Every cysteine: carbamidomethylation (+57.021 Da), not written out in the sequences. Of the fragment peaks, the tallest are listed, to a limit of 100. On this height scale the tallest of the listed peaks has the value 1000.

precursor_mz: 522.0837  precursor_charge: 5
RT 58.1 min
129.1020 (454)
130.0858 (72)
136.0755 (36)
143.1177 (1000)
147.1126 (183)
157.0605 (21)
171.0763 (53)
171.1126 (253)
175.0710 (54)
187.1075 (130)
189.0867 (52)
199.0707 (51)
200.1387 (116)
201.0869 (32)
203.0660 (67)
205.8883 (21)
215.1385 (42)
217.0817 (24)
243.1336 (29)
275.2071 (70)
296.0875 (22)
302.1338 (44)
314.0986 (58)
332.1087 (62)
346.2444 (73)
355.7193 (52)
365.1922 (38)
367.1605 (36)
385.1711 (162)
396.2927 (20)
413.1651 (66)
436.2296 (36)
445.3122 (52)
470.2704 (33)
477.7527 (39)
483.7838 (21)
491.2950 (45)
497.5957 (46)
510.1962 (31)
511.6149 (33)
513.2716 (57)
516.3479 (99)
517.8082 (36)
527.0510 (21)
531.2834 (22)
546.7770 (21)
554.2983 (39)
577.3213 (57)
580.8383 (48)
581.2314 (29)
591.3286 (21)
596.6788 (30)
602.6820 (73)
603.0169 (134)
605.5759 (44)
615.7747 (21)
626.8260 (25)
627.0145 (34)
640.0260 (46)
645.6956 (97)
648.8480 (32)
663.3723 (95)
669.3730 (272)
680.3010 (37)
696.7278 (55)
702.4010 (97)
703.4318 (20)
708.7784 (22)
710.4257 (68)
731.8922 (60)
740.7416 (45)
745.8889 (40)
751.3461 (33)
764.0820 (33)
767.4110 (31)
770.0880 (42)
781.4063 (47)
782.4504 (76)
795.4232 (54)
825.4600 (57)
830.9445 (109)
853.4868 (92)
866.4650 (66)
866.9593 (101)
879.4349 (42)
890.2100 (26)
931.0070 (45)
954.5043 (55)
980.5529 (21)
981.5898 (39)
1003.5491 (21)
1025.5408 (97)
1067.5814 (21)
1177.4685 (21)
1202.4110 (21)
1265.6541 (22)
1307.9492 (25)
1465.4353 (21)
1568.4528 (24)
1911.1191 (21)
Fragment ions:
ion	m/z
y1-H2O	129.1020
y1-NH3	130.0858
a2	143.1177
y1	147.1126
b2	171.1126
int(SD-CO)	175.0710
int(ES-CO)	189.0867
int(ES-H2O)	199.0707
int(AK)	200.1387
int(AE)	201.0869
int(SD)	203.0660
int(LE-CO)	215.1385
int(ES)	217.0817
int(LE)	243.1336
y2	275.2071
int(SDV)	302.1338
int(ESD-H2O)	314.0986
int(ESD)	332.1087
y3	346.2444
y7 2+	355.7193
int(GHAV)	365.1922
y4	445.3122
int(AELR)	470.2704
y9 2+	477.7527
y10 2+	513.2716
y5	516.3479
y11 2+	577.3213
y17 3+	602.6820
y17 3+ 13C	603.0169
y18 3+	645.6956
y13 2+	669.3730
y20 3+	702.4010
y7	710.4257
y21 3+	740.7416
y8	825.4600
y9	954.5043
y19 2+	1003.5491
y10	1025.5408
Hits:
1. GLESDVAELRAQLAKAEDGHAVAKK (99%)
Modified residues: none | Precursor error: -0.1 ppm | Matched intensity: 62% | Protein match: Lamin-B2 (LMNB2, Q03252) | Species: Homo sapiens | Observed mass: 2605.382 Da

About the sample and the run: Organism: Homo sapiens. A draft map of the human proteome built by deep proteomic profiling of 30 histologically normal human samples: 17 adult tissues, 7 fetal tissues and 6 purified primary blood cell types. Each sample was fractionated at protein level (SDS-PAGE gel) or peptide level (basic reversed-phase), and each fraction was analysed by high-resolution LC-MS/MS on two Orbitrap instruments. Sample conditions: clinical group: histologically normal; time: fetal; material: ovary; extract: basic reversed-phase peptide fractionation; method: basic reversed-phase fractionation, LTQ Orbitrap Elite; fraction: 10. Digestion: trypsin. Fragmentation by HCD.